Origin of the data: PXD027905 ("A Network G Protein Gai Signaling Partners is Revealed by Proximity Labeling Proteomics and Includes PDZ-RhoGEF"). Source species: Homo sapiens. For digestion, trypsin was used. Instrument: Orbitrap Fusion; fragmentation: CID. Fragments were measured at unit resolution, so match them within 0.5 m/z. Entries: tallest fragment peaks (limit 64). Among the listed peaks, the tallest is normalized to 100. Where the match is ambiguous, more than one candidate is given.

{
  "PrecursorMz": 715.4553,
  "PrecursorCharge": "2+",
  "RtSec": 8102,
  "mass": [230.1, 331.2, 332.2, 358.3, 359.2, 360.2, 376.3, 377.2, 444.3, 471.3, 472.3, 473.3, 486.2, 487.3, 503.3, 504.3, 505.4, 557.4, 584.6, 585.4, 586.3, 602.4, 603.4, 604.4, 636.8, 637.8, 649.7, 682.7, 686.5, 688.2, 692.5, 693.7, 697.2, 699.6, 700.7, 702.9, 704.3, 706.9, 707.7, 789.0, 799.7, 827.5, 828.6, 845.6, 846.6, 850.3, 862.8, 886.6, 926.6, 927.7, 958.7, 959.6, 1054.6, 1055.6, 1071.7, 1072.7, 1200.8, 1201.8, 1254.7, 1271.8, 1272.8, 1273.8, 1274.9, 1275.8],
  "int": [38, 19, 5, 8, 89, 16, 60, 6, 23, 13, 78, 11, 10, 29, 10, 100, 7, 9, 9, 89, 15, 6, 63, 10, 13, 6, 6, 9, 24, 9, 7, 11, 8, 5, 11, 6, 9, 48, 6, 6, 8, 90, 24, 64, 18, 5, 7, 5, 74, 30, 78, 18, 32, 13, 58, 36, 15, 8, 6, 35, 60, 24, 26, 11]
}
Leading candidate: (+229.16)-EILELVQK(+229.16) (confidence 99%)
Molecular formula: C60[13C]8H118N12[15N]2O18
Calculated mass: 1428.8958 Da
Mass error: +0.2 ppm
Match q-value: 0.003
From protein: E3 ubiquitin-protein ligase RNF149 (RNF149, Q8NC42)
Protein positions: 170-177
Measured neutral mass: 1428.896 Da
Residues the ladder does not order: E4-L5
Annotated peaks: 331.2 is a1, 358.3 is y1-H2O, 359.2 is b1, 360.2 is b1 isotope, 376.3 is y1, 377.2 is y1 isotope, 444.3 is a2, 472.3 is b2, 473.3 is b2 isotope, 487.3 is y2-NH3, 504.3 is y2, 505.4 is y2 isotope, 557.4 is a3, 585.4 is b3, 586.3 is b3 isotope, 603.4 is y3, 604.4 is y3 isotope, 686.5 is a4, 699.6 is y4-NH3, 706.9 is precursor-H2O^2, 799.7 is a5, 827.5 is b5, 828.6 is b5 isotope, 845.6 is y5, 846.6 is y5 isotope, 926.6 is b6, 927.7 is b6 isotope, 958.7 is y6, 959.6 is y6 isotope, 1054.6 is b7, 1055.6 is b7 isotope, 1071.7 is y7, 1072.7 is y7 isotope